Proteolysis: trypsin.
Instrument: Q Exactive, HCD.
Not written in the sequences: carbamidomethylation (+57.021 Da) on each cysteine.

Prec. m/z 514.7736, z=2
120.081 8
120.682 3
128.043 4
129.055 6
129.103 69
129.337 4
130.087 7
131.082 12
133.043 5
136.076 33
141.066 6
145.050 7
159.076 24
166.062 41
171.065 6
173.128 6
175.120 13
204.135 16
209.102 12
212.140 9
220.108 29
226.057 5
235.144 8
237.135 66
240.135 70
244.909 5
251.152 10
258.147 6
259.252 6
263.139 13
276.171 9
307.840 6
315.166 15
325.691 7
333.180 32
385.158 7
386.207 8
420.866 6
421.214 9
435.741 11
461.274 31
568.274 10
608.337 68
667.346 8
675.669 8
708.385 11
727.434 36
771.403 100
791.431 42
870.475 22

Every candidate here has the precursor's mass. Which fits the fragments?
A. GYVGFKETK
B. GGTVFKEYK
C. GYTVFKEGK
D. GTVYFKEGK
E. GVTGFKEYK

Candidate D, GTVYFKEGK. Match counts for b and y ions: 0 for A, 1 for B, 6 for C, 12 for D and 4 for E.

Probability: 99%
Peak assignments: [(120.081, "imm F"), (129.103, "y1-H2O"), (130.087, "y1-NH3"), (131.082, "a2"), (136.076, "imm Y"), (141.066, "b2-H2O"), (159.076, "b2"), (204.135, "y2"), (235.144, "int(VY-CO)"), (240.135, "b3-H2O"), (258.147, "b3"), (263.139, "int(VY)"), (276.171, "int(FK)"), (315.166, "y3-H2O"), (333.180, "y3"), (386.207, "y6(2+)"), (421.214, "b4"), (435.741, "y7(2+)"), (461.274, "y4"), (568.274, "b5"), (608.337, "y5"), (771.403, "y6"), (870.475, "y7")]